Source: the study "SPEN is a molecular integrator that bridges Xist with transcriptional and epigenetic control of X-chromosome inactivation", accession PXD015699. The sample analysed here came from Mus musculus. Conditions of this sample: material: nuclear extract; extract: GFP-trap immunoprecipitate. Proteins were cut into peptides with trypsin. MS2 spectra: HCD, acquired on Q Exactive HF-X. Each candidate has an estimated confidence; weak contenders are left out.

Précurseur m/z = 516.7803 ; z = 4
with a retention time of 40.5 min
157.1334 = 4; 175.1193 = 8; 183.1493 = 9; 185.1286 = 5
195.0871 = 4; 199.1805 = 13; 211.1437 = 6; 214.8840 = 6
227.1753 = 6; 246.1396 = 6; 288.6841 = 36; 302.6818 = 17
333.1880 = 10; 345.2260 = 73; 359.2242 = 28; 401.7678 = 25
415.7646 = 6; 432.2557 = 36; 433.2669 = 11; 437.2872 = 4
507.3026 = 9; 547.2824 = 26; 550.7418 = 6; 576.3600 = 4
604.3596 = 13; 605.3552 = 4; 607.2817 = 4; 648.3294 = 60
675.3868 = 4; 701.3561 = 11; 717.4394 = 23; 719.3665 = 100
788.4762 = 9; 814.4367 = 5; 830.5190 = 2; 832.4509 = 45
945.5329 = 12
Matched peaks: 507.3026 y4 | 604.3596 y5 | 302.6818 y5^2 | 717.4394 y6 | 359.2242 y6^2 | 830.5190 y7 | 415.7646 y7^2
Possible identities:
1. MLPGRAHPPCSSLLPFGRK (60%)
Further peaks fit a co-eluting peptide: HGKAPILIATDVASR (3+), giving 175.1193 y1 | 195.0871 b2 | 333.1880 y3 | 432.2557 y4 | 547.2824 y5 | 648.3294 y6 | 719.3665 y7 | 832.4509 y8 | 945.5329 y9